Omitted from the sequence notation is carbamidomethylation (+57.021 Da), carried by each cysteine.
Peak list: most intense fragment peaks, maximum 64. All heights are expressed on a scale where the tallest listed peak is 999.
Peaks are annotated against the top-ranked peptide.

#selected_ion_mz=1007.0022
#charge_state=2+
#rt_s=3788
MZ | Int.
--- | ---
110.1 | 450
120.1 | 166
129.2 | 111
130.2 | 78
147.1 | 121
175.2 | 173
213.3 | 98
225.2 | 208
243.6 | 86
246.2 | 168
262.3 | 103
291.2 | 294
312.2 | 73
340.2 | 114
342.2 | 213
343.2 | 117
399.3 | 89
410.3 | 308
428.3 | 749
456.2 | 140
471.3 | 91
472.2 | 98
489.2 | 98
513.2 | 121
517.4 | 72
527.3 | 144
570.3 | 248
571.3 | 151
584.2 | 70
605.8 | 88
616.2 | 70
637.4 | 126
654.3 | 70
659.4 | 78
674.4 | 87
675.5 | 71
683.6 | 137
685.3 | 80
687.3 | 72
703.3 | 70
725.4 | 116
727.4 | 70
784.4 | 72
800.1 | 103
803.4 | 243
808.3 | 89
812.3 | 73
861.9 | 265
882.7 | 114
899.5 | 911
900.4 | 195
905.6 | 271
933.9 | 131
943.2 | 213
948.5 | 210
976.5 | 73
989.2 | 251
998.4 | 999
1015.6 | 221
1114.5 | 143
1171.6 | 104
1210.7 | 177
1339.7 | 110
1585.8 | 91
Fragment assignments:
y1 +K: 147.1
y3 +SG: 291.2
y4 +H: 428.3
y5 +V: 527.3
y6 +F: 674.4
y7 +E: 803.4
y9 +PD: 1015.6
y10 +V: 1114.5
b4: 456.2
b5 +G: 513.2
b6 +A: 584.2
b8 +SL: 784.4
b9 +D: 899.5
b12 +VPD: 1210.7
b12++: 605.8
b13 +E: 1339.7
b15 +FV: 1585.8
b16++ +H: 861.9
b17++ +S: 905.6
y4-H2O: 410.3
b7-NH3: 654.3
a1: 129.2
precursor-H2O++: 998.4
H immonium: 110.1
F immonium: 120.1
Plausible peptides: {"RGIEGASLDVPDEFVHSGK": "secure"}
Intensity explained: 58% | Bonds covered: 13 of 18 | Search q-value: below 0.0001 | Precursor neutral mass: 2011.990 Da

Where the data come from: Recorded for this sample: organism: Salmonella enterica serovar Typhimurium; material: cells; medium: M9CA medium with glucose. The proteins underwent trypsin digestion. Spectra were acquired on Orbitrap Fusion Lumos. Fragments were measured at unit resolution, so match them within 0.5 m/z.